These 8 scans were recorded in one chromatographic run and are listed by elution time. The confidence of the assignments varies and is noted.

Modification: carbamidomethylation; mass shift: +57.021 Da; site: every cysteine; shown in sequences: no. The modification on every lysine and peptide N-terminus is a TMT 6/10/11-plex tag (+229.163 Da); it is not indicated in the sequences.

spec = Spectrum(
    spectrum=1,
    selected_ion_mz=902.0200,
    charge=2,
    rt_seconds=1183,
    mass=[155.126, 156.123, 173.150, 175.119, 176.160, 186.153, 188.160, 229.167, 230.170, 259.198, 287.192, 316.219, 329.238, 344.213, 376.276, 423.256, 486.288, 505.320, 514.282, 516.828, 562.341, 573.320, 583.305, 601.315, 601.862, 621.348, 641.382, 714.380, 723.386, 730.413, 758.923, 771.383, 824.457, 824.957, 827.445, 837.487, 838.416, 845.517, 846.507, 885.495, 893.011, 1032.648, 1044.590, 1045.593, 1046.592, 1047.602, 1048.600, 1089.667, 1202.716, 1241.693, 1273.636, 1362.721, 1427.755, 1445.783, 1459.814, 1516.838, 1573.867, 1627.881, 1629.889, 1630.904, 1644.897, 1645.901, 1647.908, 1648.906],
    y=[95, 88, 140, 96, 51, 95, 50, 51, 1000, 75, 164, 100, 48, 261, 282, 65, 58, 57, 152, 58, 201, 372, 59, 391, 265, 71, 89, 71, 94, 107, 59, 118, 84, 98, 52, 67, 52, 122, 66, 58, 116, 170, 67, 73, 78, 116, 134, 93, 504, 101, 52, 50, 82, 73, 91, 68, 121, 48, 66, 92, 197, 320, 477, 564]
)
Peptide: GGP[Oxidation]GSP[Oxidation]GP[Oxidation]KGEK, 0.75
Assignments: tag ion (230.170), a1+ (259.198), b1+ (287.192), a2+ (316.219), b2+ (344.213), y1+ (376.276), a4+ (486.288), y2+ (505.320), b4+ (514.282), y3+ (562.341), a5+ (573.320), b5-H2O+ (583.305), b5+ (601.315), y7++ (601.862), b9++ (621.348), internal-P[Oxidation]GP[Oxidation]K (641.382), b11++ (714.380), y10++ (730.413), y11++ (758.923), b7+ (771.383), internal-P[Oxidation]GP[Oxidation]KGE (827.445), prec-H2O++ (893.011), y5+ (1032.648), y6+ (1089.667), y7+ (1202.716), b9+ (1241.693), b11+ (1427.755), y10+ (1459.814), y11+ (1516.838)

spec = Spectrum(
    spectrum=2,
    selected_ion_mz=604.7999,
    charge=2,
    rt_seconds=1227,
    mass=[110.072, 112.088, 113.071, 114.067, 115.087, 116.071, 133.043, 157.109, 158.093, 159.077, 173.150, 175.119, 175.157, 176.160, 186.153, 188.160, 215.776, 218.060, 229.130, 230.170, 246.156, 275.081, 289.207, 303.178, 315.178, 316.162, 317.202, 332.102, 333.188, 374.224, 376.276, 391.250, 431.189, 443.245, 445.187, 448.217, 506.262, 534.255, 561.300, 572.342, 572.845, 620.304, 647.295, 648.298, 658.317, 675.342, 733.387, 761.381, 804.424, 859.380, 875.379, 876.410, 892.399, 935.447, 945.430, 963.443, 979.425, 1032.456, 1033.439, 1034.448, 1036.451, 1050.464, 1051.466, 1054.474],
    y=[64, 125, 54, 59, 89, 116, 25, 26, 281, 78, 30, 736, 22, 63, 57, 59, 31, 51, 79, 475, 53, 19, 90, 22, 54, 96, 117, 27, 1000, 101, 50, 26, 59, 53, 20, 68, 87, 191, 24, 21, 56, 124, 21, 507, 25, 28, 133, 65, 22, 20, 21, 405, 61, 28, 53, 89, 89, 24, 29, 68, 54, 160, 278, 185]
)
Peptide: SGCNLDSAR, 0.99
Precursor error: +2.8 ppm
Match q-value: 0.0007
Stretches of unproven order: none
Assignments: R-NH3 immonium (112.088), C(cam) immonium (133.043), y1-H2O+ (157.109), y1-NH3+ (158.093), internal-SA (159.077), y1+ (175.119), internal-GC (218.060), y2-NH3+ (229.130), tag ion (230.170), y2+ (246.156), internal-CN (275.081), a1+ (289.207), y3-H2O+ (315.178), y3-NH3+ (316.162), b1+ (317.202), internal-GCN (332.102), y3+ (333.188), b2+ (374.224), y4-NH3+ (431.189), internal-GCNL (445.187), y4+ (448.217), a3+ (506.262), b3+ (534.255), y5+ (561.300), a4+ (620.304), b4+ (648.298), y6-NH3+ (658.317), y6+ (675.342), a5+ (733.387), b5+ (761.381), b6-NH3+ (859.380), b6+ (876.410), y8+ (892.399), a7+ (935.447), b7-H2O+ (945.430), b7+ (963.443)

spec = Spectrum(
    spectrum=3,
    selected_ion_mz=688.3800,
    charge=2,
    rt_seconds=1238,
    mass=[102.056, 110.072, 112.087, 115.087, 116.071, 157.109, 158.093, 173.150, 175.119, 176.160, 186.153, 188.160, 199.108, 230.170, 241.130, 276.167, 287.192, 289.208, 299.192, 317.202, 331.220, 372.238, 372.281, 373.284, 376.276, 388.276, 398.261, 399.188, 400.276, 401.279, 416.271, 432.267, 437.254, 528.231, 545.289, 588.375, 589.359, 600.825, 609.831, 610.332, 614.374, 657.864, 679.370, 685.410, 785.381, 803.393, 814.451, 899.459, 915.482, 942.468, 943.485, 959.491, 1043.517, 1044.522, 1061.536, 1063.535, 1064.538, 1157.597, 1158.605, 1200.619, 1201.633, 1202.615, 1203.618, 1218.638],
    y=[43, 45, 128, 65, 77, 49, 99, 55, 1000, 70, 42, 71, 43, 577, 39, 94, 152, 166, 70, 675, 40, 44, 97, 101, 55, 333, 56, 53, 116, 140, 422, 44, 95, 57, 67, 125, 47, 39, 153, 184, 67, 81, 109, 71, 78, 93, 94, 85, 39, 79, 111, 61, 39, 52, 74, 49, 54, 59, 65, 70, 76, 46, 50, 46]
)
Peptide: SVPTAEETRR isolated at M+1, 0.90
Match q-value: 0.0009
Stretches of unproven order: P3-T4
Assignments: E immonium (102.056), R-NH3 immonium (112.087), y1-H2O+ (157.109), y1-NH3+ (158.093), y1+ (175.119), internal-PT (199.108), tag ion (230.170), a1+ (289.208), b1+ (317.202), y2+ (331.220), a2+ (388.276), b2-H2O+ (398.261), internal-PTAE (399.188), b2+ (416.271), y3+ (432.267), internal-PTAEE (528.231), b9++ (600.825), b4+ (614.374), prec-NH3++ (679.370), b5+ (685.410), b6+ (814.451), y8-NH3+ (942.468), b7+ (943.485), y8+ (959.491)

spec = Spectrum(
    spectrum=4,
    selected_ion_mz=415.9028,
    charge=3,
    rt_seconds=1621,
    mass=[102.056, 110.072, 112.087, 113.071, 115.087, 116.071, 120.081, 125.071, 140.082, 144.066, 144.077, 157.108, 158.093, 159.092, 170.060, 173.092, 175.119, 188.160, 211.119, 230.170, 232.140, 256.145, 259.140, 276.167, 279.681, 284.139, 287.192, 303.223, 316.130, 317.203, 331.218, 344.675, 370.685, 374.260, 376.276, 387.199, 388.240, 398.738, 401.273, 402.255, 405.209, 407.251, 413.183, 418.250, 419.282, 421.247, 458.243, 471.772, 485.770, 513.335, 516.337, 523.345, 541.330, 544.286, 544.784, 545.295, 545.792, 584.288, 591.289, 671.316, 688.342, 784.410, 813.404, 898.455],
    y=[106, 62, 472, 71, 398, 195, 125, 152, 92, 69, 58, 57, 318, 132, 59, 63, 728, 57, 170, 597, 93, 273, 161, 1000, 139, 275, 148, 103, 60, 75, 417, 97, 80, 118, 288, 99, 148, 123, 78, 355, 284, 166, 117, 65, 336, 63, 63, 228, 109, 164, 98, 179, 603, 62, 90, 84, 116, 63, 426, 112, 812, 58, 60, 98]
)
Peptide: TARPWETR, 0.99
Precursor error: +3.0 ppm
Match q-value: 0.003
Stretches of unproven order: none
Assignments: E immonium (102.056), R-NH3 immonium (112.087), y1-H2O+ (157.108), y1-NH3+ (158.093), W immonium (159.092), y1+ (175.119), tag ion (230.170), internal-PW-CO (256.145), y2-NH3+ (259.140), y2+ (276.167), b3++ (279.681), internal-PW (284.139), a1+ (303.223), internal-WE (316.130), b1+ (331.218), y5++ (344.675), a2+ (374.260), y3-H2O+ (387.199), b2+ (402.255), y3+ (405.209), internal-PWE (413.183), b5++ (421.247), y7++ (458.243), b6++ (485.770), b3-NH3+ (541.330), y4+ (591.289), y5-NH3+ (671.316), y5+ (688.342), y7-NH3+ (898.455)

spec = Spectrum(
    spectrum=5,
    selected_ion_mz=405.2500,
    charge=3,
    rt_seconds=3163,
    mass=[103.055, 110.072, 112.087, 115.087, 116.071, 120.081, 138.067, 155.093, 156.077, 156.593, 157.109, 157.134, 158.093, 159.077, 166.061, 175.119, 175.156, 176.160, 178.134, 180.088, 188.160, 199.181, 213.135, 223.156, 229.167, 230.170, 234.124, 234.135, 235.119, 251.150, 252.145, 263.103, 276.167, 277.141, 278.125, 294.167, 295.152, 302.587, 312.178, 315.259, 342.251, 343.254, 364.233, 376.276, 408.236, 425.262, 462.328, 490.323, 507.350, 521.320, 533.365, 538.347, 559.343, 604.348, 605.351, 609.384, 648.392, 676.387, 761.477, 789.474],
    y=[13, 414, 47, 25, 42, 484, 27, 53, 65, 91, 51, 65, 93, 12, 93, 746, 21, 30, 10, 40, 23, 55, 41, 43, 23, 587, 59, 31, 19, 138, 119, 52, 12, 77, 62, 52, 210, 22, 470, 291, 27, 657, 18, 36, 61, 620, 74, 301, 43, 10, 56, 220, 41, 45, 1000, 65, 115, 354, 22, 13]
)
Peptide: LFN[Deamidated]AIIHR, 0.99
Precursor error: +8.2 ppm
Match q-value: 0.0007
Stretches of unproven order: none
Assignments: H immonium (110.072), R-NH3 immonium (112.087), F immonium (120.081), y2++ (156.593), y1-H2O+ (157.109), y1-NH3+ (158.093), y1+ (175.119), y3++ (213.135), internal-IH-CO (223.156), tag ion (230.170), internal-IH (251.150), internal-FN[Deamidated] (263.103), y2-H2O+ (294.167), y2-NH3+ (295.152), y2+ (312.178), a1+ (315.259), b1+ (343.254), internal-IIH (364.233), y3-NH3+ (408.236), y3+ (425.262), a2+ (462.328), b2+ (490.323), y4-NH3+ (521.320), y4+ (538.347), b3+ (605.351), y5+ (609.384), a4+ (648.392), b4+ (676.387), a5+ (761.477), b5+ (789.474)

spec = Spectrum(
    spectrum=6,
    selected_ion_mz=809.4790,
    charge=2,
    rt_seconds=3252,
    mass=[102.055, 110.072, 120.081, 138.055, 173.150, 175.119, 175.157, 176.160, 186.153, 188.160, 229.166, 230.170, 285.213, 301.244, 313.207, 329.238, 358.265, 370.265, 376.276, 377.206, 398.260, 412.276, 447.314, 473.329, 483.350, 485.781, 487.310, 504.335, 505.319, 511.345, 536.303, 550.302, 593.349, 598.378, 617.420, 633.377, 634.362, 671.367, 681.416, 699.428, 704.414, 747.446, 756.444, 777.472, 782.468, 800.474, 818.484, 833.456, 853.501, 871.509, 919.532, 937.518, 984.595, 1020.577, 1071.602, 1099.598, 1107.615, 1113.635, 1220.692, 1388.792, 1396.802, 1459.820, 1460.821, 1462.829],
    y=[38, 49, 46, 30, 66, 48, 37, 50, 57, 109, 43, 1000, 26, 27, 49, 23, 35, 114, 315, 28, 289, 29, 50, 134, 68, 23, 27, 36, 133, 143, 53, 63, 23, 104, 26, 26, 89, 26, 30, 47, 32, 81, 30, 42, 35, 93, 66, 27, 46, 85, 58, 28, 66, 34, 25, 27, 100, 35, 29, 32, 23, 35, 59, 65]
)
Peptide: PALSTTALEEK, 0.99
Precursor error: +2.7 ppm
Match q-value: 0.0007
Stretches of unproven order: P1-A2
Assignments: E immonium (102.055), tag ion (230.170), y1-H2O+ (358.265), a2+ (370.265), y1+ (376.276), b2+ (398.260), a3+ (483.350), y2-H2O+ (487.310), y2+ (505.319), b3+ (511.345), b4+ (598.378), y3+ (634.362), b5-H2O+ (681.416), b5+ (699.428), y4+ (747.446), b6-H2O+ (782.468), b6+ (800.474), y5+ (818.484), b7-H2O+ (853.501), b7+ (871.509), y6+ (919.532), b8+ (984.595), y7+ (1020.577), y8+ (1107.615), b9+ (1113.635), y9+ (1220.692)

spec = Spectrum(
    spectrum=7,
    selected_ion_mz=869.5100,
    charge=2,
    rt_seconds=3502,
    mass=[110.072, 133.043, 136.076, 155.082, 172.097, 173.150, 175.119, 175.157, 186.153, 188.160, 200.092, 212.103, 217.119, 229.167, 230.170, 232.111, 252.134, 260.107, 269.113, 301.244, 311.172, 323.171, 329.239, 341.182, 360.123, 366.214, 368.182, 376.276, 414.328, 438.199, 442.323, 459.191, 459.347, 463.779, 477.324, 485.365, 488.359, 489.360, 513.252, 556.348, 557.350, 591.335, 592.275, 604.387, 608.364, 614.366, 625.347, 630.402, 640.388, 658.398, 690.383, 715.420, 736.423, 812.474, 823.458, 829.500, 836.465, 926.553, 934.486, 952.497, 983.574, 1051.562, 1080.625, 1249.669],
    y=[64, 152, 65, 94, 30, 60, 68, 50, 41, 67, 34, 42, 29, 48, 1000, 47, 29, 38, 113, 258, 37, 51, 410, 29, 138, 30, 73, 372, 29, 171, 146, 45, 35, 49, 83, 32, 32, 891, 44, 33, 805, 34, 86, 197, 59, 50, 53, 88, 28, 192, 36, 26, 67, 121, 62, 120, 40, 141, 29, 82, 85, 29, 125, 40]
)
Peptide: VLDTPGPPQN[Deamidated]LK, 0.99
Precursor error: -1.4 ppm
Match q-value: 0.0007
Stretches of unproven order: P8-Q9
Assignments: internal-PG (155.082), tag ion (230.170), internal-PGP (252.134), a1+ (301.244), internal-PPQ (323.171), b1+ (329.239), y1+ (376.276), a2+ (414.328), internal-PPQN[Deamidated] (438.199), b2+ (442.323), y6++ (463.779), y2+ (489.360), b3+ (557.350), y9++ (591.335), internal-PGPPQN[Deamidated] (592.275), y3+ (604.387), a4+ (630.402), b4-H2O+ (640.388), b4+ (658.398), y4-NH3+ (715.420), b6+ (812.474), y5+ (829.500), y6+ (926.553), y7+ (983.574), y8+ (1080.625), b10+ (1249.669)

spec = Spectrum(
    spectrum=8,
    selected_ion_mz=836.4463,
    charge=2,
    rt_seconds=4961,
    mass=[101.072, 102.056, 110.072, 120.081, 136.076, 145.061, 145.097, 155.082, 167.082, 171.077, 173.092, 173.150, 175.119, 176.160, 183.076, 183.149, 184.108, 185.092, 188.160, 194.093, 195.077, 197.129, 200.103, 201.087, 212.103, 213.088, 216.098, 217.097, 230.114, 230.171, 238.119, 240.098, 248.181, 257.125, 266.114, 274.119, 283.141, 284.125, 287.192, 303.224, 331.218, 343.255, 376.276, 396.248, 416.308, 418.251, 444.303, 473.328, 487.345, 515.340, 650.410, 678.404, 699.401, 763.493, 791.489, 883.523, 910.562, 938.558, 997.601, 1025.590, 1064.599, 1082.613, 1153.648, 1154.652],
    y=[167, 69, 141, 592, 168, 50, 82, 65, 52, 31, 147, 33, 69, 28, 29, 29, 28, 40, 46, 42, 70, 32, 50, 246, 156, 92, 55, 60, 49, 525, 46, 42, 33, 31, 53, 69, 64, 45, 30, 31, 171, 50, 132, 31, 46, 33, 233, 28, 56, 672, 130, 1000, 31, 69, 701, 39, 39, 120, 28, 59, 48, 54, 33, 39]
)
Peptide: TLAYLFSGAQTAEA, 0.99
Precursor error: +3.7 ppm
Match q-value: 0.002
Stretches of unproven order: Q10-A14
Assignments: Q immonium (101.072), E immonium (102.056), F immonium (120.081), Y immonium (136.076), internal-SG (145.061), internal-TA-CO (145.097), internal-TA-H2O (155.082), internal-TA (173.092), internal-AQ (200.103), y2-H2O+ (201.087), internal-QT-H2O (212.103), internal-SGA (216.098), internal-QT (230.114), tag ion (230.171), internal-GAQ (257.125), a1+ (303.224), b1+ (331.218), a2+ (416.308), b2+ (444.303), a3+ (487.345), b3+ (515.340), a4+ (650.410), b4+ (678.404), a5+ (763.493), b5+ (791.489), a6+ (910.562), b6+ (938.558), a7+ (997.601), b7+ (1025.590), b8-H2O+ (1064.599), b8+ (1082.613), b9+ (1153.648), b9+ isotope (1154.652)

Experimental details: Taxon: Mus musculus. Gastrocnemius or tibialis anterior lysed in SDC, trypsin digested, TMT 10-plex labeled, high-pH fractionated into 12 fractions; nanoLC (EASY-nLC 1000, C18, 90 min gradient) on Q Exactive HF, HCD. The sample: material: skeletal muscle. The proteins underwent trypsin digestion. The experiment used Q Exactive HF as its mass spectrometer.